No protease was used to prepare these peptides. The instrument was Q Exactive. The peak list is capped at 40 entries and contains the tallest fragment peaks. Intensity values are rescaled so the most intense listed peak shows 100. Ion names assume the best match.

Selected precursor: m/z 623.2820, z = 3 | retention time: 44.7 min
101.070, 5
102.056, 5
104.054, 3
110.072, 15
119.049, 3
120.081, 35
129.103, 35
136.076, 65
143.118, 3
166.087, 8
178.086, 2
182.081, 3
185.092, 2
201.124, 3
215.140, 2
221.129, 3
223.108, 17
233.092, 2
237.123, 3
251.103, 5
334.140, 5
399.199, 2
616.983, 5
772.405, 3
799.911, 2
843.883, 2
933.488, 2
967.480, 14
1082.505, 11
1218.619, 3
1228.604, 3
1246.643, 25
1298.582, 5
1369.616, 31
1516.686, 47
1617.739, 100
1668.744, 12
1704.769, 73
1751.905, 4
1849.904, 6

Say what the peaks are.
166.087: y1+
237.123: y2+
967.480: y8+
1082.505: y9+
1298.582: y11+
1369.616: y12+
1516.686: y13+
1617.739: y14+
1704.769: y15+
251.103: b2+
843.883: y15-H2O++
233.092: b2-H2O+
334.140: b3-H2O+
223.108: a2+
102.056: imm E
104.054: imm M
120.081: imm F
136.076: imm Y

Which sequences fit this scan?
- YSTFATDDRREGMTAF [confident]

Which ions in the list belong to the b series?
b2.

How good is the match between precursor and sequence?
Theory gives m/z 623.2808; the error is then +1.9 ppm.